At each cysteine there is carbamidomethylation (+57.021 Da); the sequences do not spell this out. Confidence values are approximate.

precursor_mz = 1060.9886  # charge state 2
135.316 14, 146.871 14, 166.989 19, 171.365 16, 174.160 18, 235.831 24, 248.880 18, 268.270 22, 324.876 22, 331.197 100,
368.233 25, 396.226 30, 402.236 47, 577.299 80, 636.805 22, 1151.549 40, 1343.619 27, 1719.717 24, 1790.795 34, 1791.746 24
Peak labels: 331.20 [y3], 402.24 [y4], 636.81 [b13++], 1343.62 [b14], 1719.72 [b17], 1790.80 [b18]
Suggested sequence: AGVRPSSSGSAWEACSEAPSK (confidence 60%); else something else (confidence 40%)
Measured neutral mass: 2119.963 Da

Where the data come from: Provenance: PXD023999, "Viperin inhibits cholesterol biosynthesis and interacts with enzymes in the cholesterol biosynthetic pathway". The biological material was derived from Homo sapiens. Sample conditions: strain: HEK293T; material: cells; genotype: 3x-FLAG-viperin overexpression; treatment: anti-FLAG pull-down; extract: anti-FLAG immunoprecipitation. The sample was digested using trypsin. Fragmentation was carried out by HCD, with Orbitrap Fusion as the instrument.